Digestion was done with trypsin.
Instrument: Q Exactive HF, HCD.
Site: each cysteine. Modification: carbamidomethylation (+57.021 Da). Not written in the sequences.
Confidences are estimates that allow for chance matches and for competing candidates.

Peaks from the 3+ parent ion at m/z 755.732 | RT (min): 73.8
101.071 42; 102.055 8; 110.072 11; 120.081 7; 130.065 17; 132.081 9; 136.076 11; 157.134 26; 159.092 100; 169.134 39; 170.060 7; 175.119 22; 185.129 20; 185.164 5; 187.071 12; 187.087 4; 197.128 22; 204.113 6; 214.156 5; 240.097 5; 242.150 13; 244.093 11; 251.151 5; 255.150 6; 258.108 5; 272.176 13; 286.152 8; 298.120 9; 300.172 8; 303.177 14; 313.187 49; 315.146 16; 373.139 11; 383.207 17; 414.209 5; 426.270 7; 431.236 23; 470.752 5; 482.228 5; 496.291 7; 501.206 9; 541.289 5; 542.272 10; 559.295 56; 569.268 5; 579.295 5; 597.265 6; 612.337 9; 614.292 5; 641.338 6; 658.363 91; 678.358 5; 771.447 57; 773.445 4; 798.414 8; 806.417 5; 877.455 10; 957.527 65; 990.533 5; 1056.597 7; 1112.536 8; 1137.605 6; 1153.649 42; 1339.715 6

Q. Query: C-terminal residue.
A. R, arginine.

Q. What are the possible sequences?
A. ALQIGEWQGEPVWLVQQQR
Est. probability: 99%
Next best: none

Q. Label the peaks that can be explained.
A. 159.092: imm. W; 658.363: y5; 957.527: y7; 771.447: y6; 559.295: y4; 313.187: b3; 101.071: imm. Q; 1153.649: y9; 169.134: int PV-CO; 157.134: a2; 431.236: y3; 197.128: int PV; 175.119: y1; 185.129: b2; 383.207: int PVW; 315.146: int WQ; 303.177: y2; 242.150: int LQ; 272.176: int WL-CO; 187.071: int GE; 542.272: y4-NH3; 501.206: int GEWQ; 612.337: b6; 300.172: int WL; 102.055: imm. E; 798.414: b7; 1112.536: b10; 286.152: y2-NH3; 1056.597: y8; 496.291: int PVWL; 426.270: b4; 641.338: y5-NH3; 1339.715: y11; 214.156: int LQ-CO; 414.209: y3-NH3; 470.752: y7-NH3^2

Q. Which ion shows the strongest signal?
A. m/z 159.092 is imm. W: the immonium ion of tryptophan.

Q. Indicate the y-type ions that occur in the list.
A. y1, y2, y3, y4, y5, y6, y7, y8, y9 and y11.

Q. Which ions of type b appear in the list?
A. b2, b3, b4, b6, b7 and b10.

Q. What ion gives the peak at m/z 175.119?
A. mz=175.119; ion=y1; description=the last residue (R), charge 1+